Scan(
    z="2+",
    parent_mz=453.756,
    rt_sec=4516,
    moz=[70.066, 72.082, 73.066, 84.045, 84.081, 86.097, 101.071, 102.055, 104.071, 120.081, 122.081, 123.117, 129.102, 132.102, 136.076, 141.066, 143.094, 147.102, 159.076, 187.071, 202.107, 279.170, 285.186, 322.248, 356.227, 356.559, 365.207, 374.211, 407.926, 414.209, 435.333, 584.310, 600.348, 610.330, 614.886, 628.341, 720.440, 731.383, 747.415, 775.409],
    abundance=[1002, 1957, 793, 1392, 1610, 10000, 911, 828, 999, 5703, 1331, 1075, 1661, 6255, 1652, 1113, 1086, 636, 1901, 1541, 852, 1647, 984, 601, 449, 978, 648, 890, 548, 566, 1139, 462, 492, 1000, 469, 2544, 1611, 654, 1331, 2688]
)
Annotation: 132.10 is y1; 279.17 is y2; 720.44 is y6; 187.07 is b2; 414.21 is b4; 628.34 is b6; 775.41 is b7; 610.33 is b6-H2O; 159.08 is a2; 600.35 is a6; 747.42 is a7; 84.05 is imm. E-H2O; 86.10 is imm. L/I; 102.06 is imm. E; 120.08 is imm. F
Match: GEARLTFL (very strong)
Theoretical neutral mass: 905.4971 Da
Cleavages seen: 4 of 7
Source protein: Oxysterol-binding protein-related protein 8 (OSBPL8, Q9BZF1)
Residues whose order the peaks leave open: G1-E2, A3-R4, L5-T6

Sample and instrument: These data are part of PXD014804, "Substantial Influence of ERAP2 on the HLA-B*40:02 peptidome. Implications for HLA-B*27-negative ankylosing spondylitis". Species of origin: Homo sapiens. Was there a digestion step? No, the peptides were measured without protease treatment. Measured on Q Exactive (HCD).